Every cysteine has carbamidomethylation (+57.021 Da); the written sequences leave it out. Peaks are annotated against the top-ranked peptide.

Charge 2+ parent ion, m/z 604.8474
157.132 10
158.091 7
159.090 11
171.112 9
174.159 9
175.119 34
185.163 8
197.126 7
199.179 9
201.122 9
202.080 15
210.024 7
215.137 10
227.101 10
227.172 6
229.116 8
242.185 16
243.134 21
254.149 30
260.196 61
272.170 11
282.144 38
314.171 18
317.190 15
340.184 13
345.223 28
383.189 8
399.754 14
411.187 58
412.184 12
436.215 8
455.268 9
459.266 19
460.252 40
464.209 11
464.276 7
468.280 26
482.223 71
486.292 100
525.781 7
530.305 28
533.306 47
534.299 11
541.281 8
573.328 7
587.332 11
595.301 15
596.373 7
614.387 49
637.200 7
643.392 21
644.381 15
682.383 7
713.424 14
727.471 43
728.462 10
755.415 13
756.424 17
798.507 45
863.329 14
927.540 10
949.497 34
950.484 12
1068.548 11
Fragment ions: 260.196 y2 +LK | 486.292 y4 +PE | 614.387 y5 +K | 727.471 y6 +L | 798.507 y7 +A | 399.754 y7^2+ | 464.276 y8^2+ +E | 282.144 b3 +[Gln->pyro-Glu]-QGL | 411.187 b4 +E | 482.223 b5 +A | 949.497 b9 | 242.185 y2-18 | 468.280 y4-18 | 596.373 y5-18 | 455.268 y8-18^2+ | 464.209 b5-18 | 254.149 a3 | 383.189 a4 | 171.112 GL internal | 215.137 LE-28 internal | 227.101 PE internal | 243.134 LE internal | 314.171 LEA internal | 340.184 PEL internal
Putative peptide: [Gln->pyro-Glu]-QGLEALKPELK
Estimated confidence: confident, 99%
Also possible: none in contention
Molecular formula: C55H93N13O17 | Error: -0.8 ppm | Intensity explained: 56% | Bond coverage: 6 of 10 | Stretches of unproven order: Q1-L3, P8-E9, L10-K11
Apparently also in the isolation window: VM[Oxidation]LRPAAPGTGVIAGGAVR, 3+, precursor 603.68. Ions: 175.119 y1 | 345.223 y3 | 459.266 y5 | 530.305 y6 | 643.392 y7

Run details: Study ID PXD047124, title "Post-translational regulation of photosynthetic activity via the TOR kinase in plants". The analysed material came from Nicotiana benthamiana. Recorded for this sample: material: leaf; treatment: biotin labelling; time: 2 h; extract: streptavidin enrichment of biotinylated proteins. Proteins were subjected to digestion with trypsin. Spectra were recorded on Q Exactive using HCD fragmentation.